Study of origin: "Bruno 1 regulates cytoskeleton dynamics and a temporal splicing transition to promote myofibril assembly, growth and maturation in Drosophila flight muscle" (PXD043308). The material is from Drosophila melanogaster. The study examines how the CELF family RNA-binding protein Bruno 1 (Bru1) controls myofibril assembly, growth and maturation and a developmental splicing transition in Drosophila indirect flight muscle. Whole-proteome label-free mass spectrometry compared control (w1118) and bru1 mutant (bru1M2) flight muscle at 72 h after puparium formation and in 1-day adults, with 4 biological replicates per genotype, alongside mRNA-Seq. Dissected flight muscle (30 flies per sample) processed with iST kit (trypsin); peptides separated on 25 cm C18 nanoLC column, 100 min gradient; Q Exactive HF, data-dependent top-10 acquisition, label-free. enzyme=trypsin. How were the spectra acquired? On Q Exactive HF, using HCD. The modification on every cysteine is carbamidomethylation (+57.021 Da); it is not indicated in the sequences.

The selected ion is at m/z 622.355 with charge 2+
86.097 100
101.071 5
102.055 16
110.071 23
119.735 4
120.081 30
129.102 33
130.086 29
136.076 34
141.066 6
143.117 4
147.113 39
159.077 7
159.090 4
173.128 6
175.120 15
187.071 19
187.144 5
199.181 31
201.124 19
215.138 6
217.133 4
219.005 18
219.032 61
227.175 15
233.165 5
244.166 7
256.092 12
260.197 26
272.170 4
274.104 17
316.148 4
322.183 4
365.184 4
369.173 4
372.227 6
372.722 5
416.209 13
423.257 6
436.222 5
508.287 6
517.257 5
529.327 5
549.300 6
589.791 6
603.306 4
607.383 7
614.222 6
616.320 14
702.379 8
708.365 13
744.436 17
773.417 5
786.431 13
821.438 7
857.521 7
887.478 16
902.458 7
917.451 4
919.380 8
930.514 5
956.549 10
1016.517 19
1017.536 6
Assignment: GESLLHAIYLK [99%]
Theoretical neutral mass: 1242.6972 Da | Share of listed intensity explained: 59% | Cleavages seen: 9 of 10 | Residues whose order the peaks leave open: G1-E2
Fragment assignments:
y1	147.113
y2	260.197
y3	423.257
y5	607.383
y6	744.436
y6 2+	372.722
y7	857.521
y9 2+	529.327
b2	187.071
b3	274.104
b7	708.365
b8	821.438
b10 2+	549.300
y1-H2O	129.102
y1-NH3	130.086
b3-H2O	256.092
b4-H2O	369.173
a2	159.077
internal SL-CO	173.128
internal LL-CO	199.181
internal SL	201.124
internal LL	227.175
imm(L/I)	86.097
imm(E)	102.055
imm(H)	110.071
imm(Y)	136.076